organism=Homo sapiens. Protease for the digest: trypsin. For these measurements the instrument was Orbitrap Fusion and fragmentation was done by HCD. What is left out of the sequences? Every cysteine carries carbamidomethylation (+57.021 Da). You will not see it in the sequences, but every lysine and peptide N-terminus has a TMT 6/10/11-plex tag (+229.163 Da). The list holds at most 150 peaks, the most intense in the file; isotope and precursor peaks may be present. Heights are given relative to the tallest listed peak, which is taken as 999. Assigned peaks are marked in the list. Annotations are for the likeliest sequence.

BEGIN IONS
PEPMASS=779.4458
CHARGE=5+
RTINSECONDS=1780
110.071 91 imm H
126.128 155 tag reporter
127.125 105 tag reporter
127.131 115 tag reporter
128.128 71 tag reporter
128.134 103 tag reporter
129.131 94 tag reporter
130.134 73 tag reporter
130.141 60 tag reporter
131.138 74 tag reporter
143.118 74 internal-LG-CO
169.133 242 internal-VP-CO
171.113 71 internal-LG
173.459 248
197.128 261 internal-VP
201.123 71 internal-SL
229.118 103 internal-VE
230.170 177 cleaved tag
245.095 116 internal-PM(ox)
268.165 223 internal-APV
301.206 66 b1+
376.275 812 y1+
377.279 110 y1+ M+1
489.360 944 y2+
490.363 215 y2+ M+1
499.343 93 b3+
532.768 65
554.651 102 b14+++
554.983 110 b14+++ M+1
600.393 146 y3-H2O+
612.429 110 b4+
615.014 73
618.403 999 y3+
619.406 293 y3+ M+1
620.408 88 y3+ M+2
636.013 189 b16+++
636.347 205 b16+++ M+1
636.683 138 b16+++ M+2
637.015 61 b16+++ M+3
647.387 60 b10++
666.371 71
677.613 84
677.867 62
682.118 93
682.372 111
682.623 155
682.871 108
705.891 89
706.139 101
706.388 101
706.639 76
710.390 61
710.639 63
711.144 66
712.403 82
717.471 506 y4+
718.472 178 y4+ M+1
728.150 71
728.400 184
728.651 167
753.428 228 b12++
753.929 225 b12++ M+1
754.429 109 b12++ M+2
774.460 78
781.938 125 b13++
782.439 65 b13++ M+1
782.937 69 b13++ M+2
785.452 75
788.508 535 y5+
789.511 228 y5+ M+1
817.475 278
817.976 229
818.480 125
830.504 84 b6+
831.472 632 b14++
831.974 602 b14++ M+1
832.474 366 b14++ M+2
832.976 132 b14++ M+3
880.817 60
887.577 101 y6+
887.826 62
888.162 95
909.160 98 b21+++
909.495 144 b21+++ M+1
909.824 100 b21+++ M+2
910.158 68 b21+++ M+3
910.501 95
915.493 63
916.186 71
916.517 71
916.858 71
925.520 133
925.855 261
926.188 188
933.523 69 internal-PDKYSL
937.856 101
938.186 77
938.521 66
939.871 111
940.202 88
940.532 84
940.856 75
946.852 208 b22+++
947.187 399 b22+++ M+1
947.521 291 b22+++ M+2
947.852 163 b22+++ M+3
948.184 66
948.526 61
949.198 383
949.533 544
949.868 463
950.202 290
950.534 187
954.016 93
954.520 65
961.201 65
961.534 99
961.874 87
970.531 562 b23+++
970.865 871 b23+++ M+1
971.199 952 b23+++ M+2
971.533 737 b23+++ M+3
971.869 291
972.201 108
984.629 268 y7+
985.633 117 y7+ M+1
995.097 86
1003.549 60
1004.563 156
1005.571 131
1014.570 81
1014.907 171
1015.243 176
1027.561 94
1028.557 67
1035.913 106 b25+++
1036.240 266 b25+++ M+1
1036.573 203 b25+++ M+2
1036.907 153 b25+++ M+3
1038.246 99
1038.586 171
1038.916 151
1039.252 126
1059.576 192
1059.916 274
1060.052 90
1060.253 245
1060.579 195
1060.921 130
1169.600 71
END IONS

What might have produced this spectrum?
AVVLMSHLGRPDGVPM(ox)PDKYSLAPVAVELK - 0.99

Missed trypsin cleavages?
The number of missed sites is 1: after K19.